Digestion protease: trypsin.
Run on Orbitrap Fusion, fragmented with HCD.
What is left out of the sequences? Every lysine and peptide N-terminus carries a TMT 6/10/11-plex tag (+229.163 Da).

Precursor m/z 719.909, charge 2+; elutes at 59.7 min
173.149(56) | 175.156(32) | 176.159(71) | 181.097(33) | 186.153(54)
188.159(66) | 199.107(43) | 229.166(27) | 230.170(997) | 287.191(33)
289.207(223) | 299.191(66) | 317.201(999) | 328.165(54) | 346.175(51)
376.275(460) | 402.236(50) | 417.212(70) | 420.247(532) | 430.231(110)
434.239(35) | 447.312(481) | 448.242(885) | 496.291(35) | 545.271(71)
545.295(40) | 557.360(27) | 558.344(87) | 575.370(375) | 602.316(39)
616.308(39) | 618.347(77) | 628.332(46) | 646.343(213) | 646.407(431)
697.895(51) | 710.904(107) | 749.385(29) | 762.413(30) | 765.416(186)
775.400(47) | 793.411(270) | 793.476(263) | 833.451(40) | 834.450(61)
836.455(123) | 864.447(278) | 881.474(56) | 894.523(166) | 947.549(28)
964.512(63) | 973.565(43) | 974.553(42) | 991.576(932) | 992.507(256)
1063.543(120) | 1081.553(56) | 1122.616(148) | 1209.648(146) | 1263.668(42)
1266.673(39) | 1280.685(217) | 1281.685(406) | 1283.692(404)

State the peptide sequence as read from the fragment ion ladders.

Precursor m/z 719.909 at 2+ works out to 1437.803 Da neutral mass.

For the y series, read from the C-terminus and start from water plus a proton (19.018):
y1 376.275: +357.257 = K(+229.16)
y2 447.312: +71.037 = A
y3 575.370: +128.058 = Q
y4 646.407: +71.037 = A
y5 793.476: +147.069 = F
y6 894.523: +101.047 = T
y7 991.576: +97.053 = P
y8 1122.616: +131.040 = M
Intact peptide (MH+) less the final y ion: 316.19 = S with the terminal +229.16

From a start of one proton (1.007), the b ions read from the N-terminal end:
b1 317.201: +316.194 = S with the terminal +229.16
b2 448.242: +131.041 = M
b3 545.295: +97.053 = P
b4 646.343: +101.048 = T
b5 793.411: +147.068 = F
b6 864.447: +71.036 = A
b7 992.507: +128.060 = Q
b8 1063.543: +71.036 = A
How far from the last b ion to MH+ minus water? 357.26 = K(+229.16)

The assignment is SMPTFAQAK, and calculation gives its mass as 1437.806 Da.

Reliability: confident, 99%
Interpreted peaks:
376.275	y1
447.312	y2
575.370	y3
646.407	y4
793.476	y5
894.523	y6
991.576	y7
496.291	y7^2
1122.616	y8
317.201	b1
448.242	b2
545.295	b3
646.343	b4
793.411	b5
864.447	b6
992.507	b7
1063.543	b8
557.360	y3-H2O
558.344	y3-NH3
973.565	y7-H2O
974.553	y7-NH3
430.231	b2-H2O
628.332	b4-H2O
775.400	b5-H2O
289.207	a1
420.247	a2
618.347	a4
765.416	a5
836.455	a6
964.512	a7
710.904	precursor-H2O^2
181.097	int PT-H2O
199.107	int PT
328.165	int PTF-H2O
346.175	int PTF
417.212	int PTFA
545.271	int PTFAQ
616.308	int PTFAQA
230.170	cleaved tag